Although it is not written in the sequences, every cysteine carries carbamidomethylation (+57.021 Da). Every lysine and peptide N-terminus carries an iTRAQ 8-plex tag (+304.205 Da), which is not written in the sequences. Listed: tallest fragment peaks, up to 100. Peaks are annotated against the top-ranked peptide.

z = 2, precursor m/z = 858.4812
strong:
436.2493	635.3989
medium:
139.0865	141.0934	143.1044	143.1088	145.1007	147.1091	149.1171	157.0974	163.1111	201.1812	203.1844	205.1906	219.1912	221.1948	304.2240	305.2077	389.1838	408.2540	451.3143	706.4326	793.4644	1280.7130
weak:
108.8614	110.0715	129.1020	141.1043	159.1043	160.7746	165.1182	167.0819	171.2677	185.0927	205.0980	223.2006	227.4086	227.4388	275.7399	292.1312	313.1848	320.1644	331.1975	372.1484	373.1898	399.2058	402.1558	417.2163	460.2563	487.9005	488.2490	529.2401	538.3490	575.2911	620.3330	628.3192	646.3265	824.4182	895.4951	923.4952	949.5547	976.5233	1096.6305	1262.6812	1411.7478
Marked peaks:
* 451.3143 = y1
* 538.3490 = y2
* 635.3989 = y3
* 706.4326 = y4
* 793.4644 = y5
* 949.5547 = y7
* 1096.6305 = y8
* 1280.7130 = y10
* 436.2493 = b1
* 620.3330 = b3
* 824.4182 = b5
* 923.4952 = b6
* 1262.6812 = y10-18
* 408.2540 = a1
* 895.4951 = a6
* 488.2490 = internal PSFGV
* 305.2077 = intact tag
Interpretation: MPSFGVSAPSK (almost certain, 99%)
Modified residues: only the fixed ones
Theoretical neutral mass: 1714.9538 Da
Precursor mass error: -3.4 ppm
Share of listed intensity explained: 44%
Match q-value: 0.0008
Protein match: AHNAK nucleoprotein 2 (AHNAK2, A0A452EAM6)
Species: Capra hircus
Precursor neutral mass: 1714.948 Da
Order taken from the database: P2-S3

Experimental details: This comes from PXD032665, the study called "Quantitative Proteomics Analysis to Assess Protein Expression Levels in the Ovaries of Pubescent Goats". Sample from Capra hircus. The sample: strain: Anhui white goat; material: ovary; itraq mix: prepubertal and pubertal ovaries. Proteolysis: trypsin. The instrument was Q Exactive HF.